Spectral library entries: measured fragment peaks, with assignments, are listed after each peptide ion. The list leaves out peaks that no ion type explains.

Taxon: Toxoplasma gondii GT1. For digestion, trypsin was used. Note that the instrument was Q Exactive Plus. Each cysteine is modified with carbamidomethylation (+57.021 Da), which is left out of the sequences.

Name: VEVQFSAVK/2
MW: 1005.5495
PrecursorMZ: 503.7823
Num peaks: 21
72.081 999 V immonium
84.045 180 E-H2O immonium
84.081 282 K-NH3 immonium
101.071 161 Q immonium
102.055 195 E immonium
120.081 451 F immonium
129.102 388 y1-H2O
130.086 182 y1-NH3
147.112 339 y1
201.123 566 a2
211.108 27 b2-H2O
229.118 527 b2
246.182 60 y2
317.217 57 y3
404.248 93 y4
551.320 146 y5
661.364 25 y6-H2O
662.347 80 y6-NH3
679.373 125 y6
778.444 237 y7
907.476 100 y8
Reliability: 0.99

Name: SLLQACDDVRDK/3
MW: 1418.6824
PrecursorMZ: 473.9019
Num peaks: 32
101.071 98 Q immonium
129.102 213 y1-H2O
130.086 47 y1-NH3
133.043 58 C(cam) immonium
147.112 75 y1
172.108 23 int. QA-CO
173.128 999 a2
183.112 20 b2-H2O
200.103 32 int. QA
201.123 276 b2
232.075 21 int. AC
242.149 216 int. LQ
259.159 36 y4^2+
262.140 12 y2
313.187 39 int. LQA
316.671 22 y5^2+
391.091 11 int. CDD
401.213 11 y3-NH3
407.196 11 y10^3+
418.238 38 y3
454.198 78 y7^2+
489.718 179 y8^2+
517.309 156 y4
544.742 128 y9-H2O^2+
545.236 278 y9-NH3^2+
553.743 57 y9^2+
610.289 157 y10^2+
632.335 76 y5
729.352 20 y6-H2O
747.360 103 y6
907.389 111 y7
978.429 249 y8
Reliability: 0.99